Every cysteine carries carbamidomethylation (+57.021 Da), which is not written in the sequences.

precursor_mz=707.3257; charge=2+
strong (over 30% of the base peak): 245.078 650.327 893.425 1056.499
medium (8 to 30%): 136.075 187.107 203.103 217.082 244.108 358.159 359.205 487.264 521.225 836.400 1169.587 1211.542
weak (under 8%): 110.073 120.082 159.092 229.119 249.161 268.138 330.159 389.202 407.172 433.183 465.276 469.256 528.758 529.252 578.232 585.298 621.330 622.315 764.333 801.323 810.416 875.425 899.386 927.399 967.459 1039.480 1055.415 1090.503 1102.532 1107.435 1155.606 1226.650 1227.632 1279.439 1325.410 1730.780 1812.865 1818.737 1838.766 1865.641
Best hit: DELYGWYQRPS
Confidence in the match: 99%
Mods: none
Elemental formula: C65H88N16O20
Theoretical neutral mass: 1412.6361 Da
Share of listed intensity explained: 79%
Backbone bonds with an ion: 8 of 10
Measured neutral mass: 1412.637 Da
Stretches of unproven order: D1-E2, P10-S11
Assigned peaks:
  203.103 y2 +PS
  359.205 y3 +R
  487.264 y4 +Q
  650.327 y5 +Y
  836.400 y6 +W
  893.425 y7 +G
  1056.499 y8 +Y
  528.758 y8^2+
  1169.587 y9 +L
  585.298 y9^2+
  245.078 b2 +DE
  358.159 b3 +L
  521.225 b4 +Y
  764.333 b6 +GW
  927.399 b7 +Y
  1211.542 b9 +QR
  469.256 y4-18
  875.425 y7-18
  1039.480 y8-17
  217.082 a2
  244.108 int GW
  407.172 int YGW
  136.075 Imm-Y
  159.092 Imm-W

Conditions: The proteins were cleaved with trypsin. The experiment used TripleTOF 5600 as its mass spectrometer.